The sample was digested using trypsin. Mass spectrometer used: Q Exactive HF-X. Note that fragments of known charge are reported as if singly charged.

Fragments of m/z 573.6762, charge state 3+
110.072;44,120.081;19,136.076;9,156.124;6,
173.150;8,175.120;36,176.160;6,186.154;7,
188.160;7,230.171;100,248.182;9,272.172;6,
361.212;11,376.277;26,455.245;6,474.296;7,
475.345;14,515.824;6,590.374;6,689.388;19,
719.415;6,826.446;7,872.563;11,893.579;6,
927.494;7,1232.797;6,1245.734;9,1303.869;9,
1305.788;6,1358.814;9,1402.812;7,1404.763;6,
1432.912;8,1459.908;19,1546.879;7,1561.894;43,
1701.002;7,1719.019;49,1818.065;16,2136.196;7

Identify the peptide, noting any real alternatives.
1) (tmt)-MLTNHTFIK(tmt)R - 99%

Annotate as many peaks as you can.
175.120 (y(1)), 893.579 (y(5)), 515.824 (y(6)++), 1245.734 (y(8)), 1358.814 (y(9)), 361.212 (b(1)), 474.296 (b(2)), 689.388 (b(4)), 826.446 (b(5)), 927.494 (b(6)), 455.245 (b(6)-H2O++), 1719.019 (p), 110.072 (H immonium), 120.081 (F immonium), 230.171 (intact tag)

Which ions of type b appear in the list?
b1, b2, b4, b5 and b6.